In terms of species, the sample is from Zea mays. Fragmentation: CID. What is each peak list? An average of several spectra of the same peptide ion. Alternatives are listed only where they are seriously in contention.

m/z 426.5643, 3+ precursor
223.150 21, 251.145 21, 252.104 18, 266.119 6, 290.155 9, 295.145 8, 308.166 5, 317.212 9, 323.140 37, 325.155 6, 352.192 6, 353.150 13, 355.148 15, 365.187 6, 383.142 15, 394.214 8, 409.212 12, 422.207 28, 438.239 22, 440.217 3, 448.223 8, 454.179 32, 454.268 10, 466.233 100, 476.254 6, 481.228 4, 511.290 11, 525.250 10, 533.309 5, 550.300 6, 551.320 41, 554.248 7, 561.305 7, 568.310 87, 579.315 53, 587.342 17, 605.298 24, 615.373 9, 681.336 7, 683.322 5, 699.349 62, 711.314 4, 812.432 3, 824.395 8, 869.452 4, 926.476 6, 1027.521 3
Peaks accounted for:
317.21,y3
454.27,y4
511.29,y5
568.31,y6
699.35,y7
812.43,y8
869.45,y9
926.48,y10
1027.52,y11
251.15,b2
352.19,b3
409.21,b4
466.23,b5
579.32,b6
824.40,b9
481.23,b10 2+
448.22,b5-H2O
561.31,b6-H2O
223.15,a2
438.24,a5
551.32,a6
252.10,GGH internal
266.12,GHA internal
308.17,HAV internal
323.14,GGHA internal
365.19,GHAV internal
383.14,MGGH internal
Assignment: HITGGIMGGHAVK
Confidence: 0.99
Mods: none; Elemental formula: C55H92N18O15S; Monoisotopic mass: 1276.6710 Da; Intensity explained: 73%